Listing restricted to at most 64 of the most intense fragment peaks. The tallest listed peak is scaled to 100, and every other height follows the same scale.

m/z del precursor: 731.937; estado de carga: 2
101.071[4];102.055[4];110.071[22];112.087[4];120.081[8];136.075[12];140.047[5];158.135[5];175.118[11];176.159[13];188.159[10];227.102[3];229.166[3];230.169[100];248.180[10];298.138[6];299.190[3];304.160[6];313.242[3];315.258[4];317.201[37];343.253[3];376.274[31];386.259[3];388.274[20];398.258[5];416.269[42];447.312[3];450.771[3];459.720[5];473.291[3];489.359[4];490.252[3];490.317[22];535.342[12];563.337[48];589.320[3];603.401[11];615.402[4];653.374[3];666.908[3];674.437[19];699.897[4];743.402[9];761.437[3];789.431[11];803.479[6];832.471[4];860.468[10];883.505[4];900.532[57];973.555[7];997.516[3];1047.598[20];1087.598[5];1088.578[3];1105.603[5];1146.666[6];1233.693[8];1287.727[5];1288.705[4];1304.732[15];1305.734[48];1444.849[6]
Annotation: y1 at 376.274, y2 at 490.317, y3 at 603.401, y4 at 674.437, y5 at 803.479, y6 at 900.532, y6^2+ at 450.771, y7 at 1047.598, y8 at 1146.666, b1 at 317.201, b2 at 416.269, b3 at 563.337, b5 at 789.431, b6 at 860.468, b7 at 973.555, b8 at 1087.598, y2-NH3 at 473.291, y6-NH3 at 883.505, b2-H2O at 398.258, a2 at 388.274, a3 at 535.342, a5 at 761.437, a6 at 832.471, internal-PE at 227.102, internal-PEA at 298.138, imm. E at 102.055, imm. F at 120.081, tag ion at 230.169
Candidates, best first:
1. (tmt)-SVFPEALNK(tmt) (firm)
Calculated monoisotopic mass: 1461.8597 Da
Explained intensity: 66%
Bonds covered: 8 of 8
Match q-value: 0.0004
Neutral mass: 1461.859 Da

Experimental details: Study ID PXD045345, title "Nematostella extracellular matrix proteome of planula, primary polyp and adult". The biological source of the sample is Nematostella vectensis. Conditions of this sample: material: decellularized mesoglea (extracellular matrix). The peptides come from proteins digested with trypsin. Tandem mass spectra were obtained on Q Exactive.